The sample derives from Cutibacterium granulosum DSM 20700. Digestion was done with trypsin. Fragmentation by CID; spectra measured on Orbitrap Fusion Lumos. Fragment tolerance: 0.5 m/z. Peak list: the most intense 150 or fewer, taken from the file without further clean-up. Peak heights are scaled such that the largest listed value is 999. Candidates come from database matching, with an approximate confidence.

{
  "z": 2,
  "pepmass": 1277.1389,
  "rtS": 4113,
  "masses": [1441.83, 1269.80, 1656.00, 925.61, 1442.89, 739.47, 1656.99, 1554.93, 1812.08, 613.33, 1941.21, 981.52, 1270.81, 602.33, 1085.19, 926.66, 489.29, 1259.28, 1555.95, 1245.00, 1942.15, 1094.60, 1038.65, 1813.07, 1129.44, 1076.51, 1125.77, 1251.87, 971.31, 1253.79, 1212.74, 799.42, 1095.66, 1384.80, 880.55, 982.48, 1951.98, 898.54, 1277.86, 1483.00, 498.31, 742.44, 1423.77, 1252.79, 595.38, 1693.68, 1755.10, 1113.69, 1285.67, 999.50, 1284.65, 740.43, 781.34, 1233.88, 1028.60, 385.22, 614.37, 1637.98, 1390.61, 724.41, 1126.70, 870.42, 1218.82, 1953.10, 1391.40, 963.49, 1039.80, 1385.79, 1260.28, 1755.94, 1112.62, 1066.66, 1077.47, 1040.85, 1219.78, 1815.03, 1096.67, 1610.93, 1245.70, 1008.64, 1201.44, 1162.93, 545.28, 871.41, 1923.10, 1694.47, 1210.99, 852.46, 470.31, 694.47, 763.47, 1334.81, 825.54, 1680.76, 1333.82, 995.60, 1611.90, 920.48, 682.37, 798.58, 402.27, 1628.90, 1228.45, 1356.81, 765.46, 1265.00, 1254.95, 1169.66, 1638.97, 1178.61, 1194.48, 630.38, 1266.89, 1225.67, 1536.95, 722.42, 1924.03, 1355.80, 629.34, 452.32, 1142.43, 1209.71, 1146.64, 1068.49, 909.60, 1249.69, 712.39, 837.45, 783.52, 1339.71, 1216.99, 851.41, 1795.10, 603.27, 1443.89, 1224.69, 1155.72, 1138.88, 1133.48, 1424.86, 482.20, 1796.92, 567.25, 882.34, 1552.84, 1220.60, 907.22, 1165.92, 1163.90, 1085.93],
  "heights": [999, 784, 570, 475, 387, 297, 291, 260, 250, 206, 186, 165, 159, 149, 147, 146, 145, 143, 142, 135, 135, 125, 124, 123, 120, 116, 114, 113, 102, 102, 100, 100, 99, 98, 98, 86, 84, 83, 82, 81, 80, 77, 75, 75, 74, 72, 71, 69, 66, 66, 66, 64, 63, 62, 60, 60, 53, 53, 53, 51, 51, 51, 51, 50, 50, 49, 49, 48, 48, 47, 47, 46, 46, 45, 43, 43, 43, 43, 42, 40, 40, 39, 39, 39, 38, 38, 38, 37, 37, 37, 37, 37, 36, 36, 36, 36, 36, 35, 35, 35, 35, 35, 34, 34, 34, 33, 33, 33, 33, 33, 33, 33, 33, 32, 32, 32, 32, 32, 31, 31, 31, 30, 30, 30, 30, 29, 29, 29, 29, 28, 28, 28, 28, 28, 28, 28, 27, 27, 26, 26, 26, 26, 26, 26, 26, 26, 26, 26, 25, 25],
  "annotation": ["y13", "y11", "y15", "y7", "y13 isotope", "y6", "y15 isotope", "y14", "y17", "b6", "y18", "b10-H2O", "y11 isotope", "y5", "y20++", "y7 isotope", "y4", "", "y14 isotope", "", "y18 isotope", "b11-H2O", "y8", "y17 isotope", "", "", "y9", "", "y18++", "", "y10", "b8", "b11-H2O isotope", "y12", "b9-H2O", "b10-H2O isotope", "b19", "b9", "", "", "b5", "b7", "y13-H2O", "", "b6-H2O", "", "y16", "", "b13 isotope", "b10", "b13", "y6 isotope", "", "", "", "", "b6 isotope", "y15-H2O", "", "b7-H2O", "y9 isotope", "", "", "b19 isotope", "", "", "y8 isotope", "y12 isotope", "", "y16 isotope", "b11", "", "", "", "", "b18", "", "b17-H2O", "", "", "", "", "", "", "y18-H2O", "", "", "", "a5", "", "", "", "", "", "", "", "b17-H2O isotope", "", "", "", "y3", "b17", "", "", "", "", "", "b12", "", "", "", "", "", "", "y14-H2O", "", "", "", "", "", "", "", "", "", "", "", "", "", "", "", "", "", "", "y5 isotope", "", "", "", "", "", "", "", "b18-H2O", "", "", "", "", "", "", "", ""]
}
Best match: PTADLDEGVTIGDGSSIWHLSQVR
Conf.: 99%
Elemental formula: C110H173N31O39 | Monoisotopic mass: 2552.2507 Da | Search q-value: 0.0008 | Protein: Acetylglucosamine-1-phosphate uridylyltransferase (H641_03647, U1FDF3) | Residues: 8-31 | Neutral mass: 2552.263 Da | Residues whose order the peaks leave open: P1-D4, Q22-R24